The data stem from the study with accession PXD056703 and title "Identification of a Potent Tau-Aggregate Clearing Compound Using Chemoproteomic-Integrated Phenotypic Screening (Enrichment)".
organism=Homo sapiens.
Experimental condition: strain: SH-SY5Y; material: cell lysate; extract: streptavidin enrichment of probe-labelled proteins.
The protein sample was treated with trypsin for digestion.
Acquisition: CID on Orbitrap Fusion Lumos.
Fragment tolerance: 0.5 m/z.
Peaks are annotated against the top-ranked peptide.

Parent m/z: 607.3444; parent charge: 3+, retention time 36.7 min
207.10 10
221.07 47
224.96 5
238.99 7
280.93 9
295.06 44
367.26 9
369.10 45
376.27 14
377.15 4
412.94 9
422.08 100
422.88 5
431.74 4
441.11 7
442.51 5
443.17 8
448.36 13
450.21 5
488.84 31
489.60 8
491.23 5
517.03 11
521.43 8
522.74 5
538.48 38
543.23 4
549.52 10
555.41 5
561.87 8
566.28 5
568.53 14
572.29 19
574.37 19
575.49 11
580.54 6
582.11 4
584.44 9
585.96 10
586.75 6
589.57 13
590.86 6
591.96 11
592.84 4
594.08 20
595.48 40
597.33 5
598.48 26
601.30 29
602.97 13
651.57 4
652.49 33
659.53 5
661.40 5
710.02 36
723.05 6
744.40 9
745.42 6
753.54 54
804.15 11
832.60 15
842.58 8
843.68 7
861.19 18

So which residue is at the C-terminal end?
Lysine, K.

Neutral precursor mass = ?
Computed: 1819.011 Da. Method: (m/z − 1.00728) × 3.

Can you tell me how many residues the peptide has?
13 residues long.

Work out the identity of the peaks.
y1 +K(tmt)	376.27
y2²⁺ +K(tmt)	367.26
y4²⁺ +NE	488.84
y5²⁺ +V	538.48
y6²⁺ +E	602.97
y7²⁺ +V	652.49
y8²⁺ +D	710.02
y9²⁺ +S	753.54
y10²⁺ +T	804.15
y11²⁺ +G	832.60
y12²⁺ +G	861.19
b6	517.03
b12²⁺	723.05
y1 13C	377.15

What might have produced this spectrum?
{"VGGTSDVEVNEK(tmt)K(tmt)": 0.99}

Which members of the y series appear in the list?
y1, y2, y4, y5, y6, y7, y8, y9, y10, y11 and y12.

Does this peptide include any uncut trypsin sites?
1, namely after K12.